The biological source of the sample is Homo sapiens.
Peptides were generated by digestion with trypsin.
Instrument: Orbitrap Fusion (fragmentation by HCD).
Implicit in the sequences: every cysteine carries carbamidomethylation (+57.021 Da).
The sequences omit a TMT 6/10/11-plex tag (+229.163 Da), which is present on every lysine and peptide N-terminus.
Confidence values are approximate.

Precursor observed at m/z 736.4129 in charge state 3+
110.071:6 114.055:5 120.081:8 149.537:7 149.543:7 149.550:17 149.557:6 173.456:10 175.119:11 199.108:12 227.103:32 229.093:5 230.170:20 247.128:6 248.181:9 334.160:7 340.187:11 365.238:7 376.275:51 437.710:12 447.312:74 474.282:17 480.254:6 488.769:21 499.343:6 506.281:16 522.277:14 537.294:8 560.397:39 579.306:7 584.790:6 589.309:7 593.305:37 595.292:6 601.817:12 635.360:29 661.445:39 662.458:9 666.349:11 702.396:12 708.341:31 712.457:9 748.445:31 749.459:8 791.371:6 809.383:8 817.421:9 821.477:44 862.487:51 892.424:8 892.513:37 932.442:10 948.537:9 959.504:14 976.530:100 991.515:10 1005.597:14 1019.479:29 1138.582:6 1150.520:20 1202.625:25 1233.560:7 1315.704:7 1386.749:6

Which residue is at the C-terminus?
K, lysine.

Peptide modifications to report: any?
No, none to report.

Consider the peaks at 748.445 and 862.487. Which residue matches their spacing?
Gap: 114.042 | Match: asparagine (N) | Residue mass: 114.043

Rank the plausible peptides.
YEILNNPELACTLAK
Certainty: confident

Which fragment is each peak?
  199.108 internal PE-CO
  227.103 internal PE
  229.093 internal NN
  230.170 intact tag
  340.187 internal PEL
  365.238 a1
  376.275 y1
  447.312 y2
  522.277 b2
  560.397 y3
  635.360 b3
  661.445 y4
  748.445 b4
  821.477 y5
  862.487 b5
  892.513 y6
  948.537 a6
  959.504 b6-NH3
  976.530 b6
  1005.597 y7
  1202.625 b8
  1315.704 b9
  1386.749 b10

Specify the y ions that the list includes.
y1, y2, y3, y4, y5, y6 and y7.

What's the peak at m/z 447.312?
At m/z 447.312 the ion is y2, which denotes the last 2 residues (AK), charge 1+.